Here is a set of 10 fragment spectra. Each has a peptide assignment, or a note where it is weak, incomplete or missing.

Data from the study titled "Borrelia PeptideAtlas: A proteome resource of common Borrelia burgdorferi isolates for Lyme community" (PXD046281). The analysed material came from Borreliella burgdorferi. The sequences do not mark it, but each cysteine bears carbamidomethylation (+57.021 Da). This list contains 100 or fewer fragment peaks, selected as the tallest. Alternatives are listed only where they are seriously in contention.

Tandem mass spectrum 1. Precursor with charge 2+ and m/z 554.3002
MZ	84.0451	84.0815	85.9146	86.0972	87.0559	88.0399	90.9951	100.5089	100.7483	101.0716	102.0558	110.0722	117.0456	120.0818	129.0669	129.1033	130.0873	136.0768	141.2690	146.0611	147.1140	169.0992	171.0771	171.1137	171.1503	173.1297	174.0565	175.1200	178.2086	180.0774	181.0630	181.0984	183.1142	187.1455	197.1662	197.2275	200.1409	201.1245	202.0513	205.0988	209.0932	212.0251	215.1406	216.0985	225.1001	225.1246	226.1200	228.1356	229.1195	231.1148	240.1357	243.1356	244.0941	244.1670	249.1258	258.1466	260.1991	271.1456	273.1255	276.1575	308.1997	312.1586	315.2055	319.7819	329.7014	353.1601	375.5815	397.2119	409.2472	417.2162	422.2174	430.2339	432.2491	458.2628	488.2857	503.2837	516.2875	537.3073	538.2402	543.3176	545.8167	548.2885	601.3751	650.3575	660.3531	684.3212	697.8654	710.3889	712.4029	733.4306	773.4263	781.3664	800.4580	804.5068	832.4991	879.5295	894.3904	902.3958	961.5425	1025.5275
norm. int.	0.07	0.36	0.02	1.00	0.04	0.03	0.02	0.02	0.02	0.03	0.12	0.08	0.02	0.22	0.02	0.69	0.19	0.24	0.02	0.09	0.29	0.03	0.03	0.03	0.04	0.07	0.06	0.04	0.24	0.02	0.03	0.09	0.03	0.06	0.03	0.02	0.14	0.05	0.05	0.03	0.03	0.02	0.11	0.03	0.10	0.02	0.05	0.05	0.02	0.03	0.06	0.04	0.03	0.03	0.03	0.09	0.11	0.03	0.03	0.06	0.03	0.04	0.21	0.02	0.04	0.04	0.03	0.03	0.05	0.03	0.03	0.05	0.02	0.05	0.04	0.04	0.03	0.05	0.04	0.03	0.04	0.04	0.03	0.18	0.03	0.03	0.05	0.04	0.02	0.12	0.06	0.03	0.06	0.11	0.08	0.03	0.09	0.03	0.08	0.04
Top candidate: not identified

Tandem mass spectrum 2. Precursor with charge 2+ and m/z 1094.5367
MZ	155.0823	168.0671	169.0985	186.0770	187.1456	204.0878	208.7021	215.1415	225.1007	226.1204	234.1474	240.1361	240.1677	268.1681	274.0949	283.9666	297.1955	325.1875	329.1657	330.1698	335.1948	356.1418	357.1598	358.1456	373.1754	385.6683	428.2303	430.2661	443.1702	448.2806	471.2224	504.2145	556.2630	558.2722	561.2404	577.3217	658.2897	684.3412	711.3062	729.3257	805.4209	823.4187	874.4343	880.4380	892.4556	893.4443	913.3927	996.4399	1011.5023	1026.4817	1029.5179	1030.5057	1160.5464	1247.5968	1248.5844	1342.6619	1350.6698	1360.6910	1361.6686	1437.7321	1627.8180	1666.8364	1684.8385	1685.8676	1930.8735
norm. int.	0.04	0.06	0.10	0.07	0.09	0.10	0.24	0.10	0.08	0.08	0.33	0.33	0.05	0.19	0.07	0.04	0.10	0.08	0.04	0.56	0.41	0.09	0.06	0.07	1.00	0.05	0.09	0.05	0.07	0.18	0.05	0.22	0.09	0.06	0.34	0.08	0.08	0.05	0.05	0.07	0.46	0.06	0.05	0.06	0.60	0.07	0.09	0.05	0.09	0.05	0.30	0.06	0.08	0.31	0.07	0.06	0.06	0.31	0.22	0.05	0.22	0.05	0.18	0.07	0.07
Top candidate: [+42.0106]-TIDMGPAVISMHSPMEITSK as its M+1 isotope (prob. 99%)
Modifications: acetylation on the N-terminus
Identified fragments: internal GPA at 226.1204, y2 at 234.1474, internal PAV at 268.1681, internal GPAV at 325.1875, y3 at 335.1948, internal SMH at 356.1418, internal MGPA at 357.1598, internal PME at 358.1456, y4-H2O at 430.2661, internal SMHS at 443.1702, y4 at 448.2806, y5 at 577.3217, y7 at 805.4209, y8-H2O at 874.4343, y8 at 892.4556, y8 isotope at 893.4443, y9-H2O at 1011.5023, y9 at 1029.5179, y9 isotope at 1030.5057, y10 at 1160.5464, y11 at 1247.5968, y11 isotope at 1248.5844, y12-H2O at 1342.6619, y12 at 1360.6910, y15 at 1627.8180, y16-H2O at 1666.8364, y16 at 1684.8385, y16 isotope at 1685.8676, y18 at 1930.8735

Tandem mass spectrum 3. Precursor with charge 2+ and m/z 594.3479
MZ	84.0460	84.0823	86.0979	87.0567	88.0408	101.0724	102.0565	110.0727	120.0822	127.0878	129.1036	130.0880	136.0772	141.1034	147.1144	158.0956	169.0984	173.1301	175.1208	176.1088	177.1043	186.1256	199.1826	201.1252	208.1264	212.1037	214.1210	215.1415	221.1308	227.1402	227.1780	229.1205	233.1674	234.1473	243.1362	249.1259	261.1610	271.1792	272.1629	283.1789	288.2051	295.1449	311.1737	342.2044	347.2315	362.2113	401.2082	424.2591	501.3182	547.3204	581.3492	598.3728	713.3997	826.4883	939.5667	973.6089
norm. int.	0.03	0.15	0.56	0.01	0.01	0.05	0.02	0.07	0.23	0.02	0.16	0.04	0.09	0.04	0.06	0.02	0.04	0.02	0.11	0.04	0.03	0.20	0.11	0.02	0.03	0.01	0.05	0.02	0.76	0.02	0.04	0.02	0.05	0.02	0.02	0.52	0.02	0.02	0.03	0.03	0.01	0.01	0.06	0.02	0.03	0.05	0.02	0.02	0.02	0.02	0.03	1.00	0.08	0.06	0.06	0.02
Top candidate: unknown

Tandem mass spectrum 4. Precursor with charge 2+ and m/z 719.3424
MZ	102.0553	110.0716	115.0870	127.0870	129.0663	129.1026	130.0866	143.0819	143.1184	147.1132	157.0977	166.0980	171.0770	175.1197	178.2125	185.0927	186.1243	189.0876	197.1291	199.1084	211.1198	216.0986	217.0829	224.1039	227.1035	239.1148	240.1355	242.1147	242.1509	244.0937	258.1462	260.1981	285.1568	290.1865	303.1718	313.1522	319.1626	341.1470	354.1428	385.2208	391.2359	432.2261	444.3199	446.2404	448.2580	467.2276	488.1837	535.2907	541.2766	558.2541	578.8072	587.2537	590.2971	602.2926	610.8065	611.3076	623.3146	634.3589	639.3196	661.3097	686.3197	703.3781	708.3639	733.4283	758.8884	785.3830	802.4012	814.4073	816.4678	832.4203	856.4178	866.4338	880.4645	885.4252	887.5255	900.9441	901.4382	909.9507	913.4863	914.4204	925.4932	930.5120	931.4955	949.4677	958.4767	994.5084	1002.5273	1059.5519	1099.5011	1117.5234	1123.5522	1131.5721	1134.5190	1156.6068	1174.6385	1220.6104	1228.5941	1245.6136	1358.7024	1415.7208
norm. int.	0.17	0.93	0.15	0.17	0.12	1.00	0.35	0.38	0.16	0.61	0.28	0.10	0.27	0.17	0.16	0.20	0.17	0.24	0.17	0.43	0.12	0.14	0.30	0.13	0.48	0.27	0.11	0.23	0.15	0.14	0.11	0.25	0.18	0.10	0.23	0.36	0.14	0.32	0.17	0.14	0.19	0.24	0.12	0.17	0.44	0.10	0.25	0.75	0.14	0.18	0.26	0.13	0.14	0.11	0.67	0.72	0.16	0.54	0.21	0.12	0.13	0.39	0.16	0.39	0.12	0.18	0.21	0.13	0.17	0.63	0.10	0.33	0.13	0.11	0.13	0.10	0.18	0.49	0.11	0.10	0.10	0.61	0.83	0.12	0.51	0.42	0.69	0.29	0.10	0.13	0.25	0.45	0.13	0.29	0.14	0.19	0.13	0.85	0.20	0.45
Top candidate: TDPENM[+15.9949]VVSGPFK as its M+1 isotope (prob. 99%)
Modifications: oxidation on M6
Identified fragments: immonium E at 102.0553, y1-H2O at 129.1026, y1-NH3 at 130.0866, y1 at 147.1132, a2 at 189.0876, b2 at 217.0829, internal SGP-H2O at 224.1039, internal SGP at 242.1147, internal PEN at 341.1470, y3 at 391.2359, y8-NH3 2+ at 432.2261, y4 at 448.2580, internal PENM[+15.9949] at 488.1837, y5 at 535.2907, y11-CH4SO 2+ at 578.8072, internal PENM[+15.9949]V at 587.2537, y11-NH3 2+ at 602.2926, y11 2+ at 610.8065, y11 2+ isotope at 611.3076, y6 at 634.3589, internal PENM[+15.9949]VV at 686.3197, y7 at 733.4283, y8-CH4SO at 816.4678, y8 at 880.4645, y9-CH4SO at 930.5120, y9 at 994.5084, y10-CH4SO at 1059.5519, y10 at 1123.5522, y11-CH4SO at 1156.6068, y11 at 1220.6104

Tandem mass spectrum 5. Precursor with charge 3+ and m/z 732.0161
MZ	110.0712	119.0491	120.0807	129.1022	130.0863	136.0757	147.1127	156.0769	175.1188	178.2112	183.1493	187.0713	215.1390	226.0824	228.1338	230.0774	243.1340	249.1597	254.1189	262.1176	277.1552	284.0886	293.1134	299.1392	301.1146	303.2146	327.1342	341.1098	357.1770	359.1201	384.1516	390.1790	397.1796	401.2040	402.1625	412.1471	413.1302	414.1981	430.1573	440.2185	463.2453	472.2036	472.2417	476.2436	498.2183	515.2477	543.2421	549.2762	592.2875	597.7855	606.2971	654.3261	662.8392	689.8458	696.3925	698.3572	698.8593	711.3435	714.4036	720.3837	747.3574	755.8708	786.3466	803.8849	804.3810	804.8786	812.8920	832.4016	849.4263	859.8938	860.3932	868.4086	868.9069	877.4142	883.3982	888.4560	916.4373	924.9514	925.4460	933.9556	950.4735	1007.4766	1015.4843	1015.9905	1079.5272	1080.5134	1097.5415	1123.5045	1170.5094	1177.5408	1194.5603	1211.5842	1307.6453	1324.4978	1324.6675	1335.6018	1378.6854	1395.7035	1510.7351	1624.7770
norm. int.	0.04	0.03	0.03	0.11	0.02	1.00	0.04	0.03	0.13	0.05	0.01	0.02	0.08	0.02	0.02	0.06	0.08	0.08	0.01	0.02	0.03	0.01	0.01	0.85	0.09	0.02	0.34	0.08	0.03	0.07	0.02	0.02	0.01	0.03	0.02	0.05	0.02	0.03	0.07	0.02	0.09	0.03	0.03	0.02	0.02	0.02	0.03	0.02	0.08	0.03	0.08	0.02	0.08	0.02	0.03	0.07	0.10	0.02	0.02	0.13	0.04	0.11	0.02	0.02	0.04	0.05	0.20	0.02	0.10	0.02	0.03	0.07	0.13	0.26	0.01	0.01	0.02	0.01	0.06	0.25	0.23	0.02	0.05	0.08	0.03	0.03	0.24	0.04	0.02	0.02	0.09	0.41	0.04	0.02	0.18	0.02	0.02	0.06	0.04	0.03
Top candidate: YYIENDALNFTEKECKR as its M+1 isotope (prob. 99%)
Modifications: only the fixed ones
Identified fragments: immonium F at 120.0807, immonium Y at 136.0757, y1 at 175.1188, internal DA at 187.0713, internal IE-CO at 215.1390, internal LN at 228.1338, internal ND at 230.0774, internal IE at 243.1340, internal YI-CO at 249.1597, internal NF at 262.1176, internal YI at 277.1552, a2 at 299.1392, internal NDA at 301.1146, y2 at 303.2146, b2 at 327.1342, internal END-H2O at 341.1098, internal IEN at 357.1770, internal END at 359.1201, internal NDAL at 414.1981, internal ENDA at 430.1573, b3 at 440.2185, y3 at 463.2453, internal IEND at 472.2036, internal LNFT at 476.2436, y8 2+ at 549.2762, y4 at 592.2875, y9-NH3 2+ at 597.7855, y9 2+ at 606.2971, y10-NH3 2+ at 654.3261, y10 2+ at 662.8392, y11-NH3 2+ at 689.8458, y11 2+ at 698.3572, y11 2+ isotope at 698.8593, y5 at 720.3837, y12-NH3 2+ at 747.3574, y12 2+ at 755.8708, y13-H2O 2+ at 803.8849, y13-NH3 2+ at 804.3810, y13-NH3 2+ isotope at 804.8786, y13 2+ at 812.8920, y6-NH3 at 832.4016, y6 at 849.4263, y14-H2O 2+ at 868.4086, y14-NH3 2+ at 868.9069, y14 2+ at 877.4142, y15-H2O 2+ at 924.9514, y15-NH3 2+ at 925.4460, y15 2+ at 933.9556, y7 at 950.4735, y16 2+ at 1015.4843, y16 2+ isotope at 1015.9905, y8-H2O at 1079.5272, y8-NH3 at 1080.5134, y8 at 1097.5415, y9-NH3 at 1194.5603, y9 at 1211.5842, y10-NH3 at 1307.6453, y10 at 1324.6675, y11-NH3 at 1378.6854, y11 at 1395.7035, y12 at 1510.7351, y13 at 1624.7770

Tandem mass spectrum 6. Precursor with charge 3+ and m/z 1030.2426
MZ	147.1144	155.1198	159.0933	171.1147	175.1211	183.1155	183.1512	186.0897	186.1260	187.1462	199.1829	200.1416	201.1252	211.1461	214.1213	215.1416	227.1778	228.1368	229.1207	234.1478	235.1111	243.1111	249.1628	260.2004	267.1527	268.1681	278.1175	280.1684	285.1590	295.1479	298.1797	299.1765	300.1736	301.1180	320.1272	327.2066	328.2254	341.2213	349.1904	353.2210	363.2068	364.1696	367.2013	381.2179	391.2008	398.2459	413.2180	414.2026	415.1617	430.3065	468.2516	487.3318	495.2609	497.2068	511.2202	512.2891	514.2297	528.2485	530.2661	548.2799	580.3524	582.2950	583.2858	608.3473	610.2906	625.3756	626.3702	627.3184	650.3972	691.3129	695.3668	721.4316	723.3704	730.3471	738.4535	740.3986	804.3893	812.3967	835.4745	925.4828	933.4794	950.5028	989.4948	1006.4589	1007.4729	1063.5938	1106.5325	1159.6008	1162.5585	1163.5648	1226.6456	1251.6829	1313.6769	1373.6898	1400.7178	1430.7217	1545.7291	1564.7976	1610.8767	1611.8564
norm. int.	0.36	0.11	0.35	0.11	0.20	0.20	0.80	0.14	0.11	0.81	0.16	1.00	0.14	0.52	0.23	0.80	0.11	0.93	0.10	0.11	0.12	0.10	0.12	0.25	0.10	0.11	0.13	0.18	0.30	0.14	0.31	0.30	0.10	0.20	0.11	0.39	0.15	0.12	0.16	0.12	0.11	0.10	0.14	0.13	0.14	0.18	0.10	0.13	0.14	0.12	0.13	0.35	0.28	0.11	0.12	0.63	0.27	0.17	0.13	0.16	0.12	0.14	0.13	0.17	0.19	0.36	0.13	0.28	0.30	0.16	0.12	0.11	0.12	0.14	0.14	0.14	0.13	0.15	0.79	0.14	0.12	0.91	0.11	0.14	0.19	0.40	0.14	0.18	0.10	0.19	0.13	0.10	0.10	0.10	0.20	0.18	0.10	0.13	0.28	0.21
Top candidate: NIVNAIIGDQNVILPISSYIN[+0.9840]GQYGGLIK as its M+1 isotope (prob. 95%)
Modifications: deamidation on N21
Identified fragments: y1 at 147.1144, internal IG at 171.1147, internal IS-H2O at 183.1155, internal LP-CO at 183.1512, internal NA at 186.0897, internal VN-CO at 186.1260, y3 2+ at 187.1462, internal II-CO at 199.1829, a2 at 200.1416, internal IS at 201.1252, internal LP at 211.1461, internal VN at 214.1213, internal II at 227.1778, b2 at 228.1368, internal IN[+0.9840] at 229.1207, internal QN at 243.1111, y2 at 260.2004, internal YGG at 278.1175, internal PIS-H2O at 280.1684, internal VNA at 285.1590, internal PIS at 298.1797, internal NAI at 299.1765, internal GDQ at 301.1180, b3 at 327.2066, internal GGLI at 341.2213, y7-NH3 2+ at 381.2179, internal YGGL at 391.2008, internal IVNA at 398.2459, internal IGDQ at 414.2026, internal GDQN at 415.1617, y4 at 430.3065, y5 at 487.3318, b5-NH3 at 495.2609, b5 at 512.2891, internal PISSY at 548.2799, b6-NH3 at 608.3473, b6 at 625.3756, b6 isotope at 626.3702, y6 at 650.3972, b7-NH3 at 721.4316, b7 at 738.4535, y8 at 835.4745, y9-NH3 at 933.4794, y9 at 950.5028, y10 at 1063.5938, y11 at 1226.6456, b12 at 1251.6829, y12 at 1313.6769, y13 at 1400.7178, y15 at 1610.8767, y15 isotope at 1611.8564

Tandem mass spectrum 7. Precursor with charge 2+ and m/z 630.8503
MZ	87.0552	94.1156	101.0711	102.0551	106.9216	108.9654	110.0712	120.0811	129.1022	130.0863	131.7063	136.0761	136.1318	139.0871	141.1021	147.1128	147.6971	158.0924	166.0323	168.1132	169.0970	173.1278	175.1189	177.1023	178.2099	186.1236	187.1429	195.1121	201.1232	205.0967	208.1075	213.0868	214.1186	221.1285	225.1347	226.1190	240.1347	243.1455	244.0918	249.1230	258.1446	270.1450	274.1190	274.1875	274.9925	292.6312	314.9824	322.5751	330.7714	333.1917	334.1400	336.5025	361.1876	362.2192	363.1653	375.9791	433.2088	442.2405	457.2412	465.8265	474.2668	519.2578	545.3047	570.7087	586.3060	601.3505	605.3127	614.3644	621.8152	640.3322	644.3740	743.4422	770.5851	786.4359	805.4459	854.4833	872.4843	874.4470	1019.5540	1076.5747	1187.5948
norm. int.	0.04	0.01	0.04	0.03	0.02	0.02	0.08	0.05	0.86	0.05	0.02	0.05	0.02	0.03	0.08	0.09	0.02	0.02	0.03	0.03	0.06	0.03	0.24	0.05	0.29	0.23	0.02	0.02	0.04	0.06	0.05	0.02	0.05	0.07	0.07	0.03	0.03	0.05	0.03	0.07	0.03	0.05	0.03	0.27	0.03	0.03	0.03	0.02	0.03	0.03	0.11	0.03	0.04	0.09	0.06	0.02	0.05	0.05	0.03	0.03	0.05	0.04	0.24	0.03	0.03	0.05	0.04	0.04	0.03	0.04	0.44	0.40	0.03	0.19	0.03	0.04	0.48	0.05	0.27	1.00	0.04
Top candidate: no reliable match

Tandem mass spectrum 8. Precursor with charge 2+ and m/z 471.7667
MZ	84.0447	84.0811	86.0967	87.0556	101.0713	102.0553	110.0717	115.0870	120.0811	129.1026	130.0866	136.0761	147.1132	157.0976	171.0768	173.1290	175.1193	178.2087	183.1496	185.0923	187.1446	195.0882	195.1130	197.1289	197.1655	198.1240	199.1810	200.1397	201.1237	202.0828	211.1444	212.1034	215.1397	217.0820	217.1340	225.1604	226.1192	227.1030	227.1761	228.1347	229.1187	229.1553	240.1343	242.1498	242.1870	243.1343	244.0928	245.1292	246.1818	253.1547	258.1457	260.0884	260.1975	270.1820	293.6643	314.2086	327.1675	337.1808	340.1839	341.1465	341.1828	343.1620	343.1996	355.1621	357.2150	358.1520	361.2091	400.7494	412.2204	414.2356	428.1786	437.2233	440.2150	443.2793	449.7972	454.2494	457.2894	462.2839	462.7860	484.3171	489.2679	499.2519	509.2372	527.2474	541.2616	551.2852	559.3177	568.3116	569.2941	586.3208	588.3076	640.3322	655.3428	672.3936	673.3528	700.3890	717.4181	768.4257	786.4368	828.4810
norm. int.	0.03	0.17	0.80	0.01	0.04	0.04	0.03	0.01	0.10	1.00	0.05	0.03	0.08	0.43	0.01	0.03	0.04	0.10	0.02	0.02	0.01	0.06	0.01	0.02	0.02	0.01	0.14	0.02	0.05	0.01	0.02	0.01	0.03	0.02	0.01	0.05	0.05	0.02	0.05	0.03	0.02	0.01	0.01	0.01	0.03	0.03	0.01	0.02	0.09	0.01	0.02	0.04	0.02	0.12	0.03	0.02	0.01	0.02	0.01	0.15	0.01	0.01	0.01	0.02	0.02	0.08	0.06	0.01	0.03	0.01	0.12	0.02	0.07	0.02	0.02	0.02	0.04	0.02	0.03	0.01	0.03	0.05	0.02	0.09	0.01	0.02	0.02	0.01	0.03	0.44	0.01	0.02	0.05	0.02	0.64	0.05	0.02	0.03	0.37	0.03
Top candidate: [+42.0106]-IISPQDVK as its M+1 isotope (prob. 90%)
Modifications: acetylation on the N-terminus
Identified fragments: immonium Q-NH3 at 84.0447, immonium K-NH3 at 84.0811, immonium L/I at 86.0967, immonium Q at 101.0713, y1-H2O at 129.1026, y1-NH3 at 130.0866, y1 at 147.1132, y2-NH3 at 229.1553, y2 at 246.1818, y5 2+ at 293.6643, y6 2+ at 337.1808, internal PQD at 341.1465, internal QDV at 343.1620, y3-H2O at 343.1996, y3 at 361.2091, internal SPQD at 428.1786, internal PQDV at 440.2150, y4 at 489.2679, y5-H2O at 568.3116, y5-NH3 at 569.2941, y5 at 586.3208, y6-H2O at 655.3428, y6 at 673.3528, y7-H2O at 768.4257, y7 at 786.4368

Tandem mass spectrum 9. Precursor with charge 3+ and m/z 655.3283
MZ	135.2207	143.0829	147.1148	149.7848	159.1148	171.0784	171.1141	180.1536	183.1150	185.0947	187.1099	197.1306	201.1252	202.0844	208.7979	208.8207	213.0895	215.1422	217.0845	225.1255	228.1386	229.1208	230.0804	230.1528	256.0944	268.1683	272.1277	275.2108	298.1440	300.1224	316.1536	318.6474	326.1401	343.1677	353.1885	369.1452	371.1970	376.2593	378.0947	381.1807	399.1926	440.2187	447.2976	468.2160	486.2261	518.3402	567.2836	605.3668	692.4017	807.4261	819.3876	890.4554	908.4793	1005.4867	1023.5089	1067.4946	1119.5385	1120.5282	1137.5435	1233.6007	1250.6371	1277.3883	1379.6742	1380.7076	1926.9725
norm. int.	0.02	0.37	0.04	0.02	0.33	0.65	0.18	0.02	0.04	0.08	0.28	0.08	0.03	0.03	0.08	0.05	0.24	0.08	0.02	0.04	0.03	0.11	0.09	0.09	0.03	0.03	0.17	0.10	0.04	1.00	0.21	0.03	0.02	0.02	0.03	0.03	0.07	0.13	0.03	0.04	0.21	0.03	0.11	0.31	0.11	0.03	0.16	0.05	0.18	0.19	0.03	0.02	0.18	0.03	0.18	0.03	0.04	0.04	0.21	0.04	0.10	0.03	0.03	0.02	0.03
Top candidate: not identified

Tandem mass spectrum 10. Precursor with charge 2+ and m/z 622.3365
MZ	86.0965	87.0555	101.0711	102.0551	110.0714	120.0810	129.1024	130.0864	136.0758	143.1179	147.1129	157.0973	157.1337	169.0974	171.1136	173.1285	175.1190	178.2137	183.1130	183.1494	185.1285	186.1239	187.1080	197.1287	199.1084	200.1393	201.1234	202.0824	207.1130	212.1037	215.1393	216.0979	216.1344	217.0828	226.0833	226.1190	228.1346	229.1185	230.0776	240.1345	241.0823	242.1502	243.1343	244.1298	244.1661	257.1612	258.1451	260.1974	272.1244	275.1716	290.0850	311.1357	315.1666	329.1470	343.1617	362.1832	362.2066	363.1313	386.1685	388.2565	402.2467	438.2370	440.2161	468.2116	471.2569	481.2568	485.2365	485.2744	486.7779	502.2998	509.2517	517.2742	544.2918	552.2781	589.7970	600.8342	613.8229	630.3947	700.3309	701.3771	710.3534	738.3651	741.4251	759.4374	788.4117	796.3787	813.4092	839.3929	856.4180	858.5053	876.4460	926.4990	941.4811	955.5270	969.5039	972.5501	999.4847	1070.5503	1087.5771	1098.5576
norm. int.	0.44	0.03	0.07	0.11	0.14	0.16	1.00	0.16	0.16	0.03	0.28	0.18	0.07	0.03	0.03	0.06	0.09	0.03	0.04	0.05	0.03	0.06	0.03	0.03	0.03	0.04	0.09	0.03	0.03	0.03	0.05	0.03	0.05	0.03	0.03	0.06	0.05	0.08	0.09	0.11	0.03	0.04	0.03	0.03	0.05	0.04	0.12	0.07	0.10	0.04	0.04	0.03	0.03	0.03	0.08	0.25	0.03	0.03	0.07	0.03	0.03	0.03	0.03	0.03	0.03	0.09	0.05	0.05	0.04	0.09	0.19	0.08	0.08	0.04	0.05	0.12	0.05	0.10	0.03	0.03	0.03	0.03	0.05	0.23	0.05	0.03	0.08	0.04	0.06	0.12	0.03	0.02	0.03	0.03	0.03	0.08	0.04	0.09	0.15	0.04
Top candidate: [+42.0106]-IDNVEKNLQK as its M+1 isotope (prob. 90%)
Modifications: acetylation on the N-terminus
Identified fragments: immonium L/I at 86.0965, immonium N at 87.0555, immonium Q at 101.0711, immonium E at 102.0551, y1-H2O at 129.1024, y1-NH3 at 130.0864, y1 at 147.1129, a2 at 243.1343, y2-H2O at 257.1612, y2-NH3 at 258.1451, y2 at 275.1716, internal DNV at 329.1470, internal NVE at 343.1617, y3 at 388.2565, internal NVEK at 471.2569, y4-NH3 at 485.2744, y8 2+ at 486.7779, y4 at 502.2998, y9 2+ at 544.2918, y5 at 630.3947, y6-H2O at 741.4251, y6 at 759.4374, y7 at 858.5053, y8-NH3 at 955.5270, y8 at 972.5501, y9-NH3 at 1070.5503, y9 at 1087.5771